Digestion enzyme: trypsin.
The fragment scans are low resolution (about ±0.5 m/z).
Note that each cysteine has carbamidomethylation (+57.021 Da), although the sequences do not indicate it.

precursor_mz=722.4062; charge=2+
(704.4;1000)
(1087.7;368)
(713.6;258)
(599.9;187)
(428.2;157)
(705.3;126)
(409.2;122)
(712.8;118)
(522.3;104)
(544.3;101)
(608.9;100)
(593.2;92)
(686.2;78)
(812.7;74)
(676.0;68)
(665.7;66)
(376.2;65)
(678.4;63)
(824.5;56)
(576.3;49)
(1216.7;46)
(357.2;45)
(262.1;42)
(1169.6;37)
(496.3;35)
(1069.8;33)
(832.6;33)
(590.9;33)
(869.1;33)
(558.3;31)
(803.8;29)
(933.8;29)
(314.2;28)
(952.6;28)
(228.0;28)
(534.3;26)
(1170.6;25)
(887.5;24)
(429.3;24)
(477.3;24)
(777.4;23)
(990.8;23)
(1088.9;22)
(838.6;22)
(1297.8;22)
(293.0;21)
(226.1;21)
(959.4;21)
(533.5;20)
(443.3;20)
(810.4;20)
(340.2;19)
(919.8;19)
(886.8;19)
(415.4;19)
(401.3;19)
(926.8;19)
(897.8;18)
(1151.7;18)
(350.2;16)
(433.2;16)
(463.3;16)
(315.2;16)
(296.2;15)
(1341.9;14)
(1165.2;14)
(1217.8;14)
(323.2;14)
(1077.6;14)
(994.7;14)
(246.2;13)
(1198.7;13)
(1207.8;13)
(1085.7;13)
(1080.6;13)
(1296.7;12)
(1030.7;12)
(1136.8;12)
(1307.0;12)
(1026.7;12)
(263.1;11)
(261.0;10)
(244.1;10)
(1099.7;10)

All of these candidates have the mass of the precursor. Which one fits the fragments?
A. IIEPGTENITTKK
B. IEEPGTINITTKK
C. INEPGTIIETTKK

C
A count of matched b and y ions gives 11 for A, 7 for B and 15 for C.

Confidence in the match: 0.99
Annotation:
- 357.2: b3
- 376.2: y3
- 477.3: y4
- 544.3: y10²⁺
- 599.9: y11-H2O²⁺
- 608.9: y11²⁺
- 713.6: p-H2O²⁺
- 832.6: y7
- 838.6: b8
- 1069.8: y10-H2O
- 1087.7: y10
- 1169.6: b11
- 1170.6: b11 13C
- 1216.7: y11
- 1217.8: y11 13C
- 1297.8: b12